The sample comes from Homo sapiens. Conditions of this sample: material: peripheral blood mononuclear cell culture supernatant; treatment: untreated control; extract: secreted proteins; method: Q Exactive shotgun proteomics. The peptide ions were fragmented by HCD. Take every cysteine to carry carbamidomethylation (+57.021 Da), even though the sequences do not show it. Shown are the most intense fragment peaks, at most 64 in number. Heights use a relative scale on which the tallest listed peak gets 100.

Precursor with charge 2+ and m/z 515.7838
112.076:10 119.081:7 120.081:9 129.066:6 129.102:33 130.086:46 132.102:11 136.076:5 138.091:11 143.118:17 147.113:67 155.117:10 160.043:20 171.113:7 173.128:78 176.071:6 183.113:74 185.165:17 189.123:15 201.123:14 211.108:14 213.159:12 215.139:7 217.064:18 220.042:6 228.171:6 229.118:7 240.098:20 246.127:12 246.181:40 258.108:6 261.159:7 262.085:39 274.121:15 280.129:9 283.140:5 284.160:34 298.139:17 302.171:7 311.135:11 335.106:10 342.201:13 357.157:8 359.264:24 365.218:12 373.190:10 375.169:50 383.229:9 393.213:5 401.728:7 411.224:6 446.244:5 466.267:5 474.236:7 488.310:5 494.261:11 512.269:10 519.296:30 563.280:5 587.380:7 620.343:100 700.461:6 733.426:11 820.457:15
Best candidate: (pyro)-QVSLTCLVK, secure
Intensity explained: 75% | Bonds covered: 7 of 8 | Measured neutral mass: 1029.553 Da | Order not fixed by the main ion series: Q1-V2
Peak annotations: 147.113 = y1 | 246.181 = y2 | 359.264 = y3 | 519.296 = y4 | 620.343 = y5 | 733.426 = y6 | 820.457 = y7 | 211.108 = b2 | 298.139 = b3 | 411.224 = b4 | 512.269 = b5 | 129.102 = y1-H2O | 130.086 = y1-NH3 | 228.171 = y2-H2O | 401.728 = y7-H2O^2 | 280.129 = b3-H2O | 393.213 = b4-H2O | 494.261 = b5-H2O | 183.113 = a2 | 383.229 = a4 | 173.128 = int. SL-CO | 185.165 = int. LV-CO | 201.123 = int. SL | 213.159 = int. LV | 215.139 = int. LT | 246.127 = int. CL-CO | 262.085 = int. TC | 274.121 = int. CL | 284.160 = int. SLT-H2O | 302.171 = int. SLT | 357.157 = int. LTC-H2O | 373.190 = int. CLV | 375.169 = int. LTC | 474.236 = int. TCLV